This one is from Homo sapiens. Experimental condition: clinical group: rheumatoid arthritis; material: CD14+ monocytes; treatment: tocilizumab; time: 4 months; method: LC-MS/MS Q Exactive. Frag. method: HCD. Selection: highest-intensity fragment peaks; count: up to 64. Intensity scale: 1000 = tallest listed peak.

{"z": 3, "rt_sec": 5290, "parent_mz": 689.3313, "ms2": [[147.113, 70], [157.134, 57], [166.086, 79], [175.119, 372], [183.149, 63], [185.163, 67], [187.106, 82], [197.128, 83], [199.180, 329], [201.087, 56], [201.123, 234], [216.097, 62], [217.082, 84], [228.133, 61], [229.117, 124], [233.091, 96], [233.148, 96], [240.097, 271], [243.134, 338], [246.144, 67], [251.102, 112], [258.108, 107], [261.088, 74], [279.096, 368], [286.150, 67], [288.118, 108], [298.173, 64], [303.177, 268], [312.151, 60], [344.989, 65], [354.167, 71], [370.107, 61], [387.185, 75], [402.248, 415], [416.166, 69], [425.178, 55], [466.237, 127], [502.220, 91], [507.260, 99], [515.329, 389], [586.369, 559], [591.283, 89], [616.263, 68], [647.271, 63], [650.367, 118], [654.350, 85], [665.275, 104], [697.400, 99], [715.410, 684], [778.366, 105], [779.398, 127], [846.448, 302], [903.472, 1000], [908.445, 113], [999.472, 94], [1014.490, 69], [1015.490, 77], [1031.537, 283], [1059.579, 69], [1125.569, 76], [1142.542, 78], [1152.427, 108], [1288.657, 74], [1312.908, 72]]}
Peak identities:
y1 175.12
internal-EA 201.09
internal-VT 201.12
internal-TD 217.08
internal-VQ 228.13
internal-EQ-18 240.10
internal-LE 243.13
a2 251.10
internal-EQ 258.11
b2-18 261.09
b2 279.10
y2-17 286.15
internal-TDA 288.12
y2 303.18
internal-VTDA 387.19
y3 402.25
y9-18^2 507.26
y4 515.33
y5 586.37
b6-18 647.27
b6 665.28
y6-18 697.40
y6 715.41
b7 778.37
y7 846.45
y8 903.47
y9-17 1014.49
y9-17+i 1015.49
y9 1031.54
y10-17 1142.54
y11 1288.66
Putative peptide: YDVTDALEQQGMEALVQR (prob. 0.99)
Monoisotopic mass: 2064.9786 Da; Precursor error: -3.2 ppm; Protein match: FH1/FH2 domain-containing protein 1 (FHOD1, Q9Y613); Organism: Homo sapiens; Stretches of unproven order: Y1-D2, V3-A6, E8-Q9